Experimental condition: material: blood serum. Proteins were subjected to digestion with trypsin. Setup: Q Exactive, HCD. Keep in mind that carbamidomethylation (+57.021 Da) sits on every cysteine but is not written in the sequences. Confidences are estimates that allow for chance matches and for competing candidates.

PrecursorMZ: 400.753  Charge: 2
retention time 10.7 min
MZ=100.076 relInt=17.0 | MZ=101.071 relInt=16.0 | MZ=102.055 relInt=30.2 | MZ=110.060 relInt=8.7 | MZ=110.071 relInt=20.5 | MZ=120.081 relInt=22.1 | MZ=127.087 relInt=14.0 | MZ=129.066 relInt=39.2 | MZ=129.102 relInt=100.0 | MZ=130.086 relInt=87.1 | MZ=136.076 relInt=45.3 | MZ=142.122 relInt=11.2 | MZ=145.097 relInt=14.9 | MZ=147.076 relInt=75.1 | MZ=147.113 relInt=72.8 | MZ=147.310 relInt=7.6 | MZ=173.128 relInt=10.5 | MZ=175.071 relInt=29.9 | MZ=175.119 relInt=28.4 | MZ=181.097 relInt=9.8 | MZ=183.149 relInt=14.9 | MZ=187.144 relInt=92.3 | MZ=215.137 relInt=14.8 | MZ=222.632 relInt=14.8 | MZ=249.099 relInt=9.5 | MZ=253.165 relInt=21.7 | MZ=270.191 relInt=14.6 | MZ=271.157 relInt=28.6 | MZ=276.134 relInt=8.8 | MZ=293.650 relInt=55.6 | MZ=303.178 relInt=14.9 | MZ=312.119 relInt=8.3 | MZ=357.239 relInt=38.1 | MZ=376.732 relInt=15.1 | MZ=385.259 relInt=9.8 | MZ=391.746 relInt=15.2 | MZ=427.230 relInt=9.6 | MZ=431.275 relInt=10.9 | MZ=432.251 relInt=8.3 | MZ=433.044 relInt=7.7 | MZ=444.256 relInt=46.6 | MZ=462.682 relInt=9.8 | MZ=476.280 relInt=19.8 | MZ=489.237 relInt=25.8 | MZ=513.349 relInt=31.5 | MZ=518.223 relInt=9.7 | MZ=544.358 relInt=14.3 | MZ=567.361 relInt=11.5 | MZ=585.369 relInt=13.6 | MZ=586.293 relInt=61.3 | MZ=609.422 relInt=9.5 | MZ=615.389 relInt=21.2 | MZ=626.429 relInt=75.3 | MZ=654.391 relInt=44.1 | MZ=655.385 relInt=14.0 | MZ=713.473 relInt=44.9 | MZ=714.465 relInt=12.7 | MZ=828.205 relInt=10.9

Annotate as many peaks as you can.
ion	m/z
y1 +K	147.113
y4 +RPL	513.349
y5 +L	626.429
y6 2+ +S	357.239
b2 +SS	175.071
b4 +LR	444.256
b4 2+	222.632
b5 2+ +P	271.157
b6 +L	654.391
y1-H2O	129.102
y1-NH3	130.086
b4-NH3	427.230
a2	147.076
prec-H2O 2+	391.746

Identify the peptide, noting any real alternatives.
SSLRPLK
Confidence: 99%
Other candidates: none found

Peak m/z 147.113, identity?
The ion observed at m/z 147.113 is y1. It represents the last residue (K), charge 1+.